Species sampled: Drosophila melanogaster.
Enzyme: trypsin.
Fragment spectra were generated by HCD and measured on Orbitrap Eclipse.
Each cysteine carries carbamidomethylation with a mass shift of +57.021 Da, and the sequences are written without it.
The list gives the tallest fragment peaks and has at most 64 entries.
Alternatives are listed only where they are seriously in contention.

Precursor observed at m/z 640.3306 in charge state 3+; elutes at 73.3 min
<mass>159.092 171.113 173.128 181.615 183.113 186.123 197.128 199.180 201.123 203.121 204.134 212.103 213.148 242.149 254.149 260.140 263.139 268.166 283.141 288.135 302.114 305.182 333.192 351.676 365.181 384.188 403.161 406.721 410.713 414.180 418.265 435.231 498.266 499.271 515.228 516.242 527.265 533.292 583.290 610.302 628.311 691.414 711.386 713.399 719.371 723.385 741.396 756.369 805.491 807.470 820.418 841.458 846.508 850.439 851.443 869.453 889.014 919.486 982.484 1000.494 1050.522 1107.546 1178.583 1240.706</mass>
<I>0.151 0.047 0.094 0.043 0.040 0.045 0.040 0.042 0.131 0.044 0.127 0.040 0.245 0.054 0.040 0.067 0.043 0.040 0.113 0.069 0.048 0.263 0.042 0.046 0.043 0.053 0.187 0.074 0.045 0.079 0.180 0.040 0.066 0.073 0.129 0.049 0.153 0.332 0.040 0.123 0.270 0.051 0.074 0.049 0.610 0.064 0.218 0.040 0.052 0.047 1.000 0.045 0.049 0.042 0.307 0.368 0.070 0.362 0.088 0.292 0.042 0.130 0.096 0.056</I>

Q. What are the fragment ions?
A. y2 +GK (204.134); y3 +T (305.182); y4 +L (418.265); y5 +D (533.292); y6 +W (719.371); y7 +T (820.418); y7(2+) (410.713); y8 +V (919.486); y9 +M (1050.522); y10 +G (1107.546); y11 +A (1178.583); b4 (384.188); b5 +M (515.228); b6 +L (628.311); b7 +I (741.396); b9 +AG (869.453); b10 +M (1000.494); y2-H2O (186.123); y4-NH3(2+) (201.123); y6-NH3(2+) (351.676); b6-H2O (610.302); b7-H2O (723.385); b9-H2O (851.443); b10-H2O (982.484); a2 (171.113); a7 (713.399); a9 (841.458); IAG internal (242.149); TW-CO internal (260.140); PGQ internal (283.141); TW internal (288.135); WD internal (302.114); TWD internal (403.161); PGQM internal (414.180); TWDL internal (516.242); PGQML internal (527.265); W immonium (159.092)

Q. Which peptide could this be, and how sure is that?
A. TPGQMLIAGMVTWDLTGK
Confidence in the match: 0.98
Other contenders: nothing close

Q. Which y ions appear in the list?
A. y2, y3, y4, y5, y6, y7, y8, y9, y10 and y11.